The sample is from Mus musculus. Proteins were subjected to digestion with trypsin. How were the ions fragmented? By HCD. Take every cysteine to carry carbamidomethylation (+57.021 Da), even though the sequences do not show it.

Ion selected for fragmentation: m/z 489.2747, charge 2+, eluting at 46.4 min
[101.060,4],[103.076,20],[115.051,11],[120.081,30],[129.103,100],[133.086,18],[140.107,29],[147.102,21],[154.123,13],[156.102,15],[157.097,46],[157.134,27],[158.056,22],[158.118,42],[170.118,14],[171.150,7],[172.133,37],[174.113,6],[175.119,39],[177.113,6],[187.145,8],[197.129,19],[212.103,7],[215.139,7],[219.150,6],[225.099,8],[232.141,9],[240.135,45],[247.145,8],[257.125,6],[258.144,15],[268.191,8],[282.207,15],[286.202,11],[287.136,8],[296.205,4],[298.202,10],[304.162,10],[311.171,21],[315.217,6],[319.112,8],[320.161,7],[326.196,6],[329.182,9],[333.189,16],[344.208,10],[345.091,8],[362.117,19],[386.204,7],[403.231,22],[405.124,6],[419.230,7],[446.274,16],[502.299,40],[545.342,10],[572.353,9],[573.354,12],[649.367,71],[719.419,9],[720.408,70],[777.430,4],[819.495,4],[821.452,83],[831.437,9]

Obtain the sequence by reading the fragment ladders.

A neutral mass of 976.535 Da follows from the precursor at m/z 489.2747 with charge 2+.

The y series goes from the C-terminus, and its starting value is water plus a proton (19.018):
y1 175.119: +156.101 = R
y2 304.162: +129.043 = E
y3 403.231: +99.069 = V
y4 502.299: +99.068 = V
y5 649.367: +147.068 = F
y6 720.408: +71.041 = A
y7 821.452: +101.044 = T
Step from the final y ion to the whole peptide (MH+): 156.09 = a gap that may be R, or G + V (this step gives no order)

b ions read from the N-terminal end; the starting point is a proton (1.007):
b? 157.097: +156.090 = a gap that may be R, or G + V (this step gives no order)
b? 258.144: +101.047 = T
b? 329.182: +71.038 = A

Combined: <gap 156.090>TAFVVER. These steps give only the mass of each gap.

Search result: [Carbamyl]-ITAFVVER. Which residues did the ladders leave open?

The gap of 156.090 is [Carbamyl]-I, calculated 156.090.
The whole peptide comes to 976.534 Da, against 976.535 measured.

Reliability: fairly high, 90%
Marked peaks: 129.103 a(1), 821.452 y(7), 649.367 y(5), 720.408 y(6), 157.097 b(1), 240.135 b(2)-H2O, 502.299 y(4), 175.119 y(1), 120.081 imm F, 403.231 y(3), 311.171 b(3)-H2O, 258.144 b(2), 304.162 y(2), 329.182 b(3), 247.145 FV internal, 287.136 y(2)-NH3, 386.204 y(3)-NH3, 419.230 TAFV internal, 320.161 TAF internal, 219.150 FV-CO internal